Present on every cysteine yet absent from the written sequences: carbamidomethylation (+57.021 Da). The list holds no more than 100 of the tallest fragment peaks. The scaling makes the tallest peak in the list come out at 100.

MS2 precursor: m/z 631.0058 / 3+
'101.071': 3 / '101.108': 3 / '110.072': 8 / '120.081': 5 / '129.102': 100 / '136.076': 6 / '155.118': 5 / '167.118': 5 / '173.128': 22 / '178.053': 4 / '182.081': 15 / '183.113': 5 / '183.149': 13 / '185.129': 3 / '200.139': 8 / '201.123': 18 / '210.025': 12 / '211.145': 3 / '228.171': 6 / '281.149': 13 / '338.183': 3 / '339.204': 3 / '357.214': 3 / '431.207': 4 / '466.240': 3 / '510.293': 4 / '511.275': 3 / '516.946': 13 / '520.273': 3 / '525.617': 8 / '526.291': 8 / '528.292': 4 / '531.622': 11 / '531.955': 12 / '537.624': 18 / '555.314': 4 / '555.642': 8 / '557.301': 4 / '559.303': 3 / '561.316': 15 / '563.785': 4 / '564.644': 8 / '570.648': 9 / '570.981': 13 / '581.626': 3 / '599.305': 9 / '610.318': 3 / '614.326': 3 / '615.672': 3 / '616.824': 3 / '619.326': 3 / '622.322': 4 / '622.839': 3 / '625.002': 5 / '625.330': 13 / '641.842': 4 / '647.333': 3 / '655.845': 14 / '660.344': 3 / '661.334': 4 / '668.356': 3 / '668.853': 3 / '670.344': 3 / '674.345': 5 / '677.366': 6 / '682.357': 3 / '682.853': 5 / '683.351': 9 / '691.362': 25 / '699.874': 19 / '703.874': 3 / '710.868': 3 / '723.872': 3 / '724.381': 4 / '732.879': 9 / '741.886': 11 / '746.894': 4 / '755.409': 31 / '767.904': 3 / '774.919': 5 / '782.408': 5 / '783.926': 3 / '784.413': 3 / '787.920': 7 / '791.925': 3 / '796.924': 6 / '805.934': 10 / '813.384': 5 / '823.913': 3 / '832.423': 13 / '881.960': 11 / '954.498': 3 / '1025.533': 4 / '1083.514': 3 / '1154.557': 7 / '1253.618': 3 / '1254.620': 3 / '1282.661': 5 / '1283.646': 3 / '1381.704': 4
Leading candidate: KVEQANNARDALAKTVY
ID confidence: confident
PTMs: none | Chemical formula: C81H135N25O27 | Calculated mass: 1889.9959 Da | Share of listed intensity explained: 31% | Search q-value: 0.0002 | Protein: Unconventional myosin-VI (MYO6, Q9UM54) | Observed mass: 1889.996 Da
Fragment ions: {"182.081": "y1", "281.149": "y2", "510.293": "y4", "668.356": "y12^2", "703.874": "y13^2", "767.904": "y14^2", "832.423": "y15^2", "881.960": "y16^2", "228.171": "b2", "357.214": "b3", "670.344": "b6", "563.785": "b10^2", "599.305": "b11^2", "655.845": "b12^2", "1381.704": "b13", "691.362": "b13^2", "755.409": "b14^2", "805.934": "b15^2", "823.913": "y15-17^2", "211.145": "b2-17", "339.204": "b3-18", "647.333": "b12-17^2", "682.357": "b13-18^2", "682.853": "b13-17^2", "746.894": "b14-17^2", "796.924": "b15-18^2", "101.108": "a1", "625.002": "precursor-18^3", "625.330": "precursor-17^3", "101.071": "imm Q", "136.076": "imm Y", "668.853": "y12^2 isotope"}

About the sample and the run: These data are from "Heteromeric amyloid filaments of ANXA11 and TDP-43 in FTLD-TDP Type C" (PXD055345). The specimen is from Homo sapiens. Recorded for this sample: material: prefrontal cortex, sarkosyl-insoluble filament extract; clinical group: FTLD-TDP type C; extract: sarkosyl-insoluble, chymotrypsin digest; fraction: 3. The sample was digested using chymotrypsin. Note that the data were acquired on Q Exactive Plus with HCD fragmentation.